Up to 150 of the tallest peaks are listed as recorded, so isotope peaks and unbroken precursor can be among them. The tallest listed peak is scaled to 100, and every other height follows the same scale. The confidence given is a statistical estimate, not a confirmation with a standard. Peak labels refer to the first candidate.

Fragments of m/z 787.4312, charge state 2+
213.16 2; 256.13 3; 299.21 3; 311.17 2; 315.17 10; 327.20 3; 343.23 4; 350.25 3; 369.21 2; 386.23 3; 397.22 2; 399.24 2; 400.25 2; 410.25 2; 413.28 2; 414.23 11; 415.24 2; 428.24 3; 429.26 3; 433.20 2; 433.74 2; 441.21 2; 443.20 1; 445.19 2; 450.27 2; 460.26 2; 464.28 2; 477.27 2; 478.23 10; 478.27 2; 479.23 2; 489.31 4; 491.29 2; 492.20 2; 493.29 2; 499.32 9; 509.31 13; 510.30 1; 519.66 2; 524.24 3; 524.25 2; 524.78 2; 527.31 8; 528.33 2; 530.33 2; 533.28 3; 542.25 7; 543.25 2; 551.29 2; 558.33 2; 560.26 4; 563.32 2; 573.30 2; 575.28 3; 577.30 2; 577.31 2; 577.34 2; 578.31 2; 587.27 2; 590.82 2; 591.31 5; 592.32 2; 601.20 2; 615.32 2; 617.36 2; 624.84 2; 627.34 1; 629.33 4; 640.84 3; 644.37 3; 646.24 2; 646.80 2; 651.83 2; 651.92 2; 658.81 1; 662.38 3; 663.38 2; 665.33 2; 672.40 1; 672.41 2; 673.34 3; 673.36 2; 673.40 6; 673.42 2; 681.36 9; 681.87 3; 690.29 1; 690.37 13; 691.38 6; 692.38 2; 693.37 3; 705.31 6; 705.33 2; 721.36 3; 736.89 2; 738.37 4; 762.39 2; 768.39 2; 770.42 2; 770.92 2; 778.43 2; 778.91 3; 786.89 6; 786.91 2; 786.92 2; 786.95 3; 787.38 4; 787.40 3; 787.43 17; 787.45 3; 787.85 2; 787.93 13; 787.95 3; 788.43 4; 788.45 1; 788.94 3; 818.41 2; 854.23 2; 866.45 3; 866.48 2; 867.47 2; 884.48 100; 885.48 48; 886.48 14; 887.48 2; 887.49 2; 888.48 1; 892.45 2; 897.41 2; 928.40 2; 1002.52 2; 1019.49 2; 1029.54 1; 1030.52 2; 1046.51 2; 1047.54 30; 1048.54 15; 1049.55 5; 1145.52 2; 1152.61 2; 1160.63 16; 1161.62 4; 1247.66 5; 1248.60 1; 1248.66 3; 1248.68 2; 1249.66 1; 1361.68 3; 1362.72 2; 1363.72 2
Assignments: b(2) at 213.16 | a(3) at 299.21 | int. NSL at 315.17 | b(3) at 327.20 | y(3) at 343.23 | b(4) at 414.23 | b(4) 13C at 415.24 | y(8)-18^2+ at 433.74 | int. NSLY at 478.23 | int. NSLY 13C at 479.23 | a(5) at 499.32 | b(5)-18 at 509.31 | b(5) at 527.31 | y(11)-18^2+ at 615.32 | y(6) at 672.41 | b(6)-17 at 673.36 | y(12)^2+ at 681.36 | y(12)^2+ 13C at 681.87 | b(6) at 690.37 | b(6) 13C at 691.38 | b(6) 13C2 at 692.38 | b(7)-17 at 770.42 | precursor-18^2+ at 778.43 | precursor-17^2+ at 778.91 | precursor^2+ at 787.43 | precursor^2+ 13C at 787.93 | precursor^2+ 13C2 at 788.43 | y(8)-18 at 866.48 | y(8)-17 at 867.47 | y(8) at 884.48 | y(8) 13C at 885.48 | y(8) 13C2 at 886.48 | y(8) 13C3 at 887.48 | y(9)-18 at 1029.54 | y(9)-17 at 1030.52 | b(10) at 1046.51 | y(9) at 1047.54 | y(9) 13C at 1048.54 | y(9) 13C2 at 1049.55 | y(10) at 1160.63 | y(11) at 1247.66 | y(11) 13C at 1248.66 | y(11) 13C2 at 1249.66 | y(12) at 1361.68
Putative peptide: LVNSLYPDGSK[Carbamidomethyl]PVK, probability 65%

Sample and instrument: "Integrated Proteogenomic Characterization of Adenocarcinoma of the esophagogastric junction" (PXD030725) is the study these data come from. The sample material stems from Homo sapiens. Recorded for this sample: material: esophagogastric junction tissue. Digested with trypsin. Measurements were performed with autoflex as the instrument.